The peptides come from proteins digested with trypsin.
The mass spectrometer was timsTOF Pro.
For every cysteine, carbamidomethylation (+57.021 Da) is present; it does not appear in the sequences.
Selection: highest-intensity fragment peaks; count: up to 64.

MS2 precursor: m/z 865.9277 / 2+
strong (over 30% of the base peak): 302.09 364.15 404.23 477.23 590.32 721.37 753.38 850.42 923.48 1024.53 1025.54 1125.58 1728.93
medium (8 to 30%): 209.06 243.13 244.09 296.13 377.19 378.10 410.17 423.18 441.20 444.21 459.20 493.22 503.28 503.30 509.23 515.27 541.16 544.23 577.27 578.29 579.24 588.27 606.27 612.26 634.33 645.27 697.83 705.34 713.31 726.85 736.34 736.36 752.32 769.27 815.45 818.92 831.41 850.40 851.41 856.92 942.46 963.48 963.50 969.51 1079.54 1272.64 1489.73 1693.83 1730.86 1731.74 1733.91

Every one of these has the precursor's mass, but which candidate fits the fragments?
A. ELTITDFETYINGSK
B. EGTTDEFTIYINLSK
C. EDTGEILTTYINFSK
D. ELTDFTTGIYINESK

Choose D, ELTDFTTGIYINESK. In terms of matched b and y ions, the counts are 1 for A, 0 for B, 1 for C and 10 for D.

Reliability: secure
Fragment annotation:
477.23	y4
590.32	y5
753.38	y6
923.48	y8
1024.53	y9
1125.58	y10
1272.64	y11
243.13	b2
459.20	b4
606.27	b5
736.34	y6-17
441.20	b4-18
588.27	b5-18
856.92	parent-18^2
444.21	int. INES
1025.54	y9 iso1